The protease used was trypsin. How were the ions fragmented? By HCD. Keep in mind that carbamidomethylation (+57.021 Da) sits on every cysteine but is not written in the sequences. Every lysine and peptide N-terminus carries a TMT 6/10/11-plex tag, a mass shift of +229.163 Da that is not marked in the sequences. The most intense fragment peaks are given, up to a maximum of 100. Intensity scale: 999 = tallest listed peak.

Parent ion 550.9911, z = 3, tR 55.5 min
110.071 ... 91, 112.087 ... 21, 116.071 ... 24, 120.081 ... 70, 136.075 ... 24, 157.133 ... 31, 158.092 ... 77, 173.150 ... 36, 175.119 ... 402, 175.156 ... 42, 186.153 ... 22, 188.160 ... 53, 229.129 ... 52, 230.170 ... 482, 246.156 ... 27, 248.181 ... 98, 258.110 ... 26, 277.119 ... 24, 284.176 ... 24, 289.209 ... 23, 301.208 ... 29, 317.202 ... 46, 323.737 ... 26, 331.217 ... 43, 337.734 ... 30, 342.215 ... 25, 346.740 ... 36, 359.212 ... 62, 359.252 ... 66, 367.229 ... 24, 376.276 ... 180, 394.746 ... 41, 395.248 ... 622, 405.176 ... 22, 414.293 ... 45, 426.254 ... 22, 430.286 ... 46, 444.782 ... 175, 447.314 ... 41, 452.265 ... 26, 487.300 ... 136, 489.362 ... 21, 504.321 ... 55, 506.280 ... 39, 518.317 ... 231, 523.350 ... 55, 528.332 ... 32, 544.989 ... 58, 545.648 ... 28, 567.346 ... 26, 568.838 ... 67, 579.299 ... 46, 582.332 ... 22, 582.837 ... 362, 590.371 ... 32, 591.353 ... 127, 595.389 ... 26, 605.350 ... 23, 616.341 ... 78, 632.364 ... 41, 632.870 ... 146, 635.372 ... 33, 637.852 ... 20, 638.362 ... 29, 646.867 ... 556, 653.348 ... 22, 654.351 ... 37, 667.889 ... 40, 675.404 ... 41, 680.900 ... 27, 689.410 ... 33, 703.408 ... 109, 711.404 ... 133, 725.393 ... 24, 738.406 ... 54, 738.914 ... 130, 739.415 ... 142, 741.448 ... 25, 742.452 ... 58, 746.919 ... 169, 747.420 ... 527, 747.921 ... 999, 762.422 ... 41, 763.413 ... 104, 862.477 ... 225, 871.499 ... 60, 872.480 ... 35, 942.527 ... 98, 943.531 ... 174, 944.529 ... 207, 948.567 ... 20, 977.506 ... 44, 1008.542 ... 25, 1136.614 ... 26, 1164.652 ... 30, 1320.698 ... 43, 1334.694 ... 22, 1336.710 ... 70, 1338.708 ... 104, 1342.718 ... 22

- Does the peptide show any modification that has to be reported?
  None.

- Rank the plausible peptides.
  SKDVFEQLAR (secure)

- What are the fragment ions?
  112.087 -> imm R-NH3, 120.081 -> imm F, 158.092 -> y1-NH3, 175.119 -> y1, 229.129 -> y2-NH3, 230.170 -> intact tag, 246.156 -> y2, 289.209 -> a1, 317.202 -> b1, 337.734 -> b2++, 342.215 -> y3-NH3, 395.248 -> b3++, 405.176 -> internal-FEQ, 444.782 -> b4++, 487.300 -> y4, 518.317 -> b5++, 544.989 -> prec-H2O+++, 582.837 -> b6++, 616.341 -> y5, 646.867 -> b7++, 667.889 -> y9++, 703.408 -> b8++, 763.413 -> y6, 862.477 -> y7, 977.506 -> y8

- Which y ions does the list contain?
  y1, y2, y4, y5, y6, y7, y8 and y9.

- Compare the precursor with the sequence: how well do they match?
  The expected m/z is 550.9908, making the error +0.5 ppm.

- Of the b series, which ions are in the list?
  b1, b2, b3, b4, b5, b6, b7 and b8.